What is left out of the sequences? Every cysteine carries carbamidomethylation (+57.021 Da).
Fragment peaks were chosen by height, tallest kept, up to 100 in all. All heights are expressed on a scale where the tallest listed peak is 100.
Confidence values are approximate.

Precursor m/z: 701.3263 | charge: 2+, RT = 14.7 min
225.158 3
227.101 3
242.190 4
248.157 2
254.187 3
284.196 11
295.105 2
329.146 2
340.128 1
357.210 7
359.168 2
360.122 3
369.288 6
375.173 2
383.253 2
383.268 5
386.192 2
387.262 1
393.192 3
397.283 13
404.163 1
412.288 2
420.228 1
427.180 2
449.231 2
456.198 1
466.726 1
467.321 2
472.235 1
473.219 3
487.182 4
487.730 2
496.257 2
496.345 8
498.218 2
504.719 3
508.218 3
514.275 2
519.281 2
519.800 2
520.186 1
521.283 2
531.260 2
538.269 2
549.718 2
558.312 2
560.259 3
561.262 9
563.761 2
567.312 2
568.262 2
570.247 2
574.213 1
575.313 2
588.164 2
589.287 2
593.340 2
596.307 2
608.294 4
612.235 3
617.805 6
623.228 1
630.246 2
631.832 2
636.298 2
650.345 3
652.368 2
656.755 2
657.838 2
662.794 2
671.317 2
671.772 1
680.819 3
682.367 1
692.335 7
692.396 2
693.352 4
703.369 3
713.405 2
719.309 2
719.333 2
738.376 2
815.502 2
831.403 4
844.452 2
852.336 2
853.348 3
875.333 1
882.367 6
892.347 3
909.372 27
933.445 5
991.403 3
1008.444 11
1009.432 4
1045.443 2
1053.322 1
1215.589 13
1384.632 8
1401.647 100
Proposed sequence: KLDYTSWDMSR
Reliability: 90%
Lower-ranked matches: none in contention
Molecular formula: C61H92N16O20S | Calculated mass: 1400.6395 Da | Error: -1.0 ppm | From protein: Polyphosphoinositide phosphatase (FIG4, P42837) | Position in protein: 410-420 | Precursor neutral mass: 1400.638 Da
Fragment matches:
b2-NH3+	225.158
b2+	242.190
b3+	357.210
y3+	393.192
y4+	508.218
parent-H2O++	692.335
y7+	882.367
y8+	1045.443
parent+	1401.647

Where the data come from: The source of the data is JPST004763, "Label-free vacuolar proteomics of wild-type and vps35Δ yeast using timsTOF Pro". Sample from Saccharomyces cerevisiae. Recorded for this sample: strain: BY4741; material: isolated vacuoles; genotype: vps35 deletion; time: stationary phase. Digest: trypsin. MS instrument: timsTOF Pro.